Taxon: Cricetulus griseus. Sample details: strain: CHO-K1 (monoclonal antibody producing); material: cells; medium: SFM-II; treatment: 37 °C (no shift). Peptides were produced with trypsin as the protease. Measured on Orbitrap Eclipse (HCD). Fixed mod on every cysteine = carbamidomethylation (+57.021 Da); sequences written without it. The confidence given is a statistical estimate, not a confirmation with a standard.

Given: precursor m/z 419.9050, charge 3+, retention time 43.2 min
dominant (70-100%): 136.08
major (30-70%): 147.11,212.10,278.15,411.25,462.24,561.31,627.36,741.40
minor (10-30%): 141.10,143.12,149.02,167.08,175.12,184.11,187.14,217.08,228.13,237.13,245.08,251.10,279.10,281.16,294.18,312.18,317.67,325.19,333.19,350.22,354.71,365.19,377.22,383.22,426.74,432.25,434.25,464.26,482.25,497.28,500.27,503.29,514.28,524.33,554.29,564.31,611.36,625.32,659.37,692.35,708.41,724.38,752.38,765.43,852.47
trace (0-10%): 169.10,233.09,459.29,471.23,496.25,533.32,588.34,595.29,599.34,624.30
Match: KEELVAEQAIK (0.50) / KEELVAEQALK (0.50)
The sequence fits with Ile and with Leu.
Measured neutral mass: 1256.693 Da
Peak assignments for the first candidate:
* 147.11 = y1
* 459.29 = y4
* 500.27 = b4
* 588.34 = y5
* 599.34 = b5
* 659.37 = y6
Likely interfering peptide: SVHFPGQAVGTR, 3+, precursor 419.22. Ions: y1 175.12, y3 333.19, y4 432.25, b4 471.23, y5 503.29